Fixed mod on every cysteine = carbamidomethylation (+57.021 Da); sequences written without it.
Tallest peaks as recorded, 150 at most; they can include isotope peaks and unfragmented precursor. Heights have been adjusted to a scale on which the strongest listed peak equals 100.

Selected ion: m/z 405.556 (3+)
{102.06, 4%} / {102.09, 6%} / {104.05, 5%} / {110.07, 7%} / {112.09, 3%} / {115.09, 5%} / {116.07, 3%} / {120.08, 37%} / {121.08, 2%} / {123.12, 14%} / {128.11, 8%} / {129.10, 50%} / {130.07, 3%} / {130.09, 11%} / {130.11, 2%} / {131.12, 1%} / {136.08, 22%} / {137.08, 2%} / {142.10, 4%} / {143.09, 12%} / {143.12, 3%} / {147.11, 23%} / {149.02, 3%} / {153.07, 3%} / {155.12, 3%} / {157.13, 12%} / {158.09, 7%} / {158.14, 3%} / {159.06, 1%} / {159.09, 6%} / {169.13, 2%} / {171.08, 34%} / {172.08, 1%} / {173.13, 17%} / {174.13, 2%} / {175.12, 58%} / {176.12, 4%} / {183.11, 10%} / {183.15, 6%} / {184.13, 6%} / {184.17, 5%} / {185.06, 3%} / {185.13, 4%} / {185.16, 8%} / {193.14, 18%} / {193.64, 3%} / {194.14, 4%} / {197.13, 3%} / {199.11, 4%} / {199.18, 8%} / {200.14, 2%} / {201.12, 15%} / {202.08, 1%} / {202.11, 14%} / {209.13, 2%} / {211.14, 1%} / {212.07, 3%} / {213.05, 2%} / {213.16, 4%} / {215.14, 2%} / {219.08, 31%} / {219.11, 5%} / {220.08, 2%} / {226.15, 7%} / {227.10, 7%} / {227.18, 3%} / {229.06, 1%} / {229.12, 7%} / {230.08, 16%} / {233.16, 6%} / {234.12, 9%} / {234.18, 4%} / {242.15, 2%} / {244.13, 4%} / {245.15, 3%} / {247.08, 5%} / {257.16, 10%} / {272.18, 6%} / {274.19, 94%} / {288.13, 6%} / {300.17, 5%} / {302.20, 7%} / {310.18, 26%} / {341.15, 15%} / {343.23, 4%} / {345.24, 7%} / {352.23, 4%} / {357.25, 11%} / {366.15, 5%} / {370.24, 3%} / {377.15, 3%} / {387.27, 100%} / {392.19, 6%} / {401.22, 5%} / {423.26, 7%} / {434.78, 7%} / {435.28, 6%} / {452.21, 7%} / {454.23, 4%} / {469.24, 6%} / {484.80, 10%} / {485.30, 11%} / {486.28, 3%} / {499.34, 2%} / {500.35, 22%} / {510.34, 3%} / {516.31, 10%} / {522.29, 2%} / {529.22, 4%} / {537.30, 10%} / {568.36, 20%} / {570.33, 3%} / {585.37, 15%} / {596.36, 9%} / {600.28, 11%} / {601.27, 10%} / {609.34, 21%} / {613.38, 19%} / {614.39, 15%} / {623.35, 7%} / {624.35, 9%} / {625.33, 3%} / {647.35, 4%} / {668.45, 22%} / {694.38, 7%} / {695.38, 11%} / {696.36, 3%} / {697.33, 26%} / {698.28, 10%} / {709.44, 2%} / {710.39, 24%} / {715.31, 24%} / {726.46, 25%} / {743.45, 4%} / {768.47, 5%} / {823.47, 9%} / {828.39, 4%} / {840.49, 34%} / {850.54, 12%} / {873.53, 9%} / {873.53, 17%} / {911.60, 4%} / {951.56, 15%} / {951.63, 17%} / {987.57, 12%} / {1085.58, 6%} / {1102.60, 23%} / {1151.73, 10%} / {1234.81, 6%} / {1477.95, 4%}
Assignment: DMKPENLLVR, probability 99%
Modified residues: none | Bonds covered: 7 of 9 | Precursor neutral mass: 1213.646 Da | Stretches of unproven order: D1-M2, P4-E5
Fragment assignments:
imm(E)	102.06
imm(M)	104.05
imm(R-NH3)	112.09
y(1)-NH3	158.09
y(1)	175.12
y(1) M+1	176.12
a(2)	219.08
a(2) M+1	220.08
b(2)-H2O	229.06
b(2)	247.08
y(2)-NH3	257.16
y(2)	274.19
int. PEN	341.15
y(3)-NH3	370.24
y(3)	387.27
int. PENL	454.23
int. KPEN	469.24
y(8)^2	484.80
y(8)^2 M+1	485.30
y(4)	500.35
b(5)	601.27
y(5)	614.39
b(6)-NH3	698.28
b(6)	715.31
y(7)-NH3	823.47
b(7)	828.39
y(7)	840.49
y(8)-NH3	951.56

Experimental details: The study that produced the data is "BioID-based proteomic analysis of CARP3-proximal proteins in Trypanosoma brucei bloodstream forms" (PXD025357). The sample was prepared from Trypanosoma brucei. Conditions of this sample: material: cells; time: bloodstream form. enzyme=trypsin. Which instrument? Q Exactive. Peaks come from MaxQuant's processed lists, in which most multiply charged fragments are given as 1+.